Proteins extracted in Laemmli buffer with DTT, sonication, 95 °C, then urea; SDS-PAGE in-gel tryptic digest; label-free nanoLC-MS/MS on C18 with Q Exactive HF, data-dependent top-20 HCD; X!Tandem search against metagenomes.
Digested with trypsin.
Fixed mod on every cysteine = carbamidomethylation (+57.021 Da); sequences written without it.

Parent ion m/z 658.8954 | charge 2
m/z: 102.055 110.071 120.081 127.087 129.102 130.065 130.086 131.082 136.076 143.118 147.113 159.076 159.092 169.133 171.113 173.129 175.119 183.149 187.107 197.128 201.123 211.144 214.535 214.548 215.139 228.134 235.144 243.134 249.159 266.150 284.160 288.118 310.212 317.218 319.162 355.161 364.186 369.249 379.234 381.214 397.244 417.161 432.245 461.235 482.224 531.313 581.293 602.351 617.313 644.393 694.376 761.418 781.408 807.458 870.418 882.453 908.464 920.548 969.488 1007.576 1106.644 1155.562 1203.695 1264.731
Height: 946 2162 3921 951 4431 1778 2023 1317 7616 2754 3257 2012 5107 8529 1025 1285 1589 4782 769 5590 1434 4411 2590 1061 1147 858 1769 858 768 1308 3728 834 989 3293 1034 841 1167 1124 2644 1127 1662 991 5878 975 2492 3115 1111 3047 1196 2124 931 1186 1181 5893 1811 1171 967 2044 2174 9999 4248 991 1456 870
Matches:
#1 IPVSIYLVN(+0.98)GIK [confident, 99%]
Modifications: deamidation on N9
Precursor mass error: +0.8 ppm
Matched intensity: 67%
Backbone bonds with an ion: 10 of 11
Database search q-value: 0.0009
Precursor neutral mass: 1315.776 Da
Peak assignments:
129.102  y1-H2O
130.086  y1-NH3
136.076  Imm-Y
143.118  int. GI-CO
147.113  y1
169.133  int. PV-CO
171.113  int. GI
173.129  int. SI-CO
183.149  a2
187.107  int. VS
197.128  int. PV
201.123  int. SI
211.144  b2
266.150  int. PVS-H2O
284.160  int. PVS
310.212  b3
317.218  y3
364.186  int. SIY
369.249  a4
379.234  b4-H2O
397.244  b4
432.245  y4
531.313  y5
602.351  y11^2
644.393  y6
807.458  y7
920.548  y8
1007.576  y9
1106.644  y10
1203.695  y11